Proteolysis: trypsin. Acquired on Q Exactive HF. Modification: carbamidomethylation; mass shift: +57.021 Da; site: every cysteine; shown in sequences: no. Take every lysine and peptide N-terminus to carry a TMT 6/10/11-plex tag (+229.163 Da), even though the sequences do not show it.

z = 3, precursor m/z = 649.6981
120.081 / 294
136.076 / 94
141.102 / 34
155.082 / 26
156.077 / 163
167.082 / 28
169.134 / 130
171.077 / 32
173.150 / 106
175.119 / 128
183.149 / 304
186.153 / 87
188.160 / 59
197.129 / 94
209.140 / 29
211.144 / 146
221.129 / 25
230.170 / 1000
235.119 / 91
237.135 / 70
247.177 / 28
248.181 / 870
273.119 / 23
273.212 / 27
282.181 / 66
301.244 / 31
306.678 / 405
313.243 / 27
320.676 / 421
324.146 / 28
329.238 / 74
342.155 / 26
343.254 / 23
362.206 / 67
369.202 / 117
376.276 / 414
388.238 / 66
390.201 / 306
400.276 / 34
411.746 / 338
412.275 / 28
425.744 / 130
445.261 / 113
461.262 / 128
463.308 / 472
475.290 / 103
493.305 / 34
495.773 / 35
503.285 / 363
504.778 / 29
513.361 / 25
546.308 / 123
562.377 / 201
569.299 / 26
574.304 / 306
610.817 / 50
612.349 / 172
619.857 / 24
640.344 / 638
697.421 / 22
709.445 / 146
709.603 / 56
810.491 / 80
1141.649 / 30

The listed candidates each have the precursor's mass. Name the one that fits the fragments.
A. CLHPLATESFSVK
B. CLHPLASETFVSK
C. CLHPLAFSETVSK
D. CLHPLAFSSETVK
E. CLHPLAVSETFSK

Answer: B
Ion types: b and y; matched: 10 for A, 14 for B, 10 for C, 8 for D and 9 for E.

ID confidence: 99%
What each peak is:
376.276 → y1
463.308 → y2
562.377 → y3
709.445 → y4
810.491 → y5
390.201 → b1
503.285 → b2
640.344 → b3
320.676 → b3²⁺
369.202 → b4²⁺
425.744 → b5²⁺
461.262 → b6²⁺
504.778 → b7²⁺
569.299 → b8²⁺
495.773 → b7-H2O²⁺
610.817 → b9-H2O²⁺
362.206 → a1
475.290 → a2
612.349 → a3
183.149 → PL-CO internal
211.144 → PL internal
235.119 → HP internal
282.181 → PLA internal
120.081 → imm. F
230.170 → tag ion